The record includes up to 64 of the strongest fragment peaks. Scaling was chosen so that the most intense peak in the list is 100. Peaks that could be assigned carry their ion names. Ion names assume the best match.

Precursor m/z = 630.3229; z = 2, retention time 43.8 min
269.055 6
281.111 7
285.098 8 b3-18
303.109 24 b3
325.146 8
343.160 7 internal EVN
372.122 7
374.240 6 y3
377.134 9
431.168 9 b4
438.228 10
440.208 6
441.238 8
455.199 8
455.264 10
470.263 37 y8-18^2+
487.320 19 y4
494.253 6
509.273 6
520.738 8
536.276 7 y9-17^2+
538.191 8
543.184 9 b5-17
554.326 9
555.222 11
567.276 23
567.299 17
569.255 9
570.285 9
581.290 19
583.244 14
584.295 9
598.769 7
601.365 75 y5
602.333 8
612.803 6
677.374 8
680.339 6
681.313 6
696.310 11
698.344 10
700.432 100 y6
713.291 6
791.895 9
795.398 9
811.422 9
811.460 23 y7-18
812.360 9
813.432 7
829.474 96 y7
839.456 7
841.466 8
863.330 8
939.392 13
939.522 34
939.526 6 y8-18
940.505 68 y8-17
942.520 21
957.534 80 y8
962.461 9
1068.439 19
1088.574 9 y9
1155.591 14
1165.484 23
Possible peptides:
- NGMQEVNLNIK	firm, 99%
Theoretical neutral mass: 1258.6340 Da
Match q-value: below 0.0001
Precursor neutral mass: 1258.631 Da

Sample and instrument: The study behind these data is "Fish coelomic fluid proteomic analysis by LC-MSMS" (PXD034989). Protease for the digest: trypsin. MS/MS acquired on timsTOF Pro.